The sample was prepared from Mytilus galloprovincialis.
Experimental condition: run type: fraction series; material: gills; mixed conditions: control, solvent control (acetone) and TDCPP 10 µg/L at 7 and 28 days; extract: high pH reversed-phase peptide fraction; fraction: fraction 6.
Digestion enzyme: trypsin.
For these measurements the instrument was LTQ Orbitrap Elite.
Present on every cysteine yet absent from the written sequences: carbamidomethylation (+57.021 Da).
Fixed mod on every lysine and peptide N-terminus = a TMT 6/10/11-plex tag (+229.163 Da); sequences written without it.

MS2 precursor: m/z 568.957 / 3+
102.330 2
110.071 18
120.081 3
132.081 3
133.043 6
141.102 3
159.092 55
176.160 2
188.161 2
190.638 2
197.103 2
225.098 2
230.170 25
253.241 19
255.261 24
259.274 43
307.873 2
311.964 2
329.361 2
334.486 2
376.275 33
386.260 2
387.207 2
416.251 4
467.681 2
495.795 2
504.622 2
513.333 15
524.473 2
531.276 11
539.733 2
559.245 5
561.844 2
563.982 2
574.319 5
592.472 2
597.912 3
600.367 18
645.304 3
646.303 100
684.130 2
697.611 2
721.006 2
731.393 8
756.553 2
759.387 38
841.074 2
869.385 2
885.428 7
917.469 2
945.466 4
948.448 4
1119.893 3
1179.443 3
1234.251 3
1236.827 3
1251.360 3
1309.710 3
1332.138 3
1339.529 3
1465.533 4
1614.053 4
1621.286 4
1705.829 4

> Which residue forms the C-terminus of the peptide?
Lysine (K)

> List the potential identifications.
{"WN[Deamidated]DLWCSHK": "99%"}

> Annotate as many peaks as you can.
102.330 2 ?
110.071 18 imm(H)
120.081 3 ?
132.081 3 ?
133.043 6 imm(C(cam))
141.102 3 ?
159.092 55 imm(W)
176.160 2 ?
188.161 2 ?
190.638 2 ?
197.103 2 int SH-CO
225.098 2 int SH
230.170 25 whole tag
253.241 19 ?
255.261 24 ?
259.274 43 ?
307.873 2 ?
311.964 2 ?
329.361 2 ?
334.486 2 ?
376.275 33 y1
386.260 2 ?
387.207 2 ?
416.251 4 b1
467.681 2 ?
495.795 2 ?
504.622 2 ?
513.333 15 y2
524.473 2 ?
531.276 11 b2
539.733 2 ?
559.245 5 ?
561.844 2 ?
563.982 2 ?
574.319 5 ?
592.472 2 ?
597.912 3 ?
600.367 18 y3
645.304 3 y8++
646.303 100 b3
684.130 2 ?
697.611 2 ?
721.006 2 ?
731.393 8 a4
756.553 2 ?
759.387 38 b4
841.074 2 ?
869.385 2 ?
885.428 7 ?
917.469 2 a5
945.466 4 b5
948.448 4 ?
1119.893 3 ?
1179.443 3 ?
1234.251 3 ?
1236.827 3 ?
1251.360 3 ?
1309.710 3 ?
1332.138 3 ?
1339.529 3 ?
1465.533 4 ?
1614.053 4 ?
1621.286 4 ?
1705.829 4 ?

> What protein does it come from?
C-type lectin domain-containing protein (MGAL_10B066371, A0A8B6DQ42), residues 160 to 168.

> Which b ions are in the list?
b1, b2, b3, b4 and b5.

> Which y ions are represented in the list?
y1, y2, y3 and y8.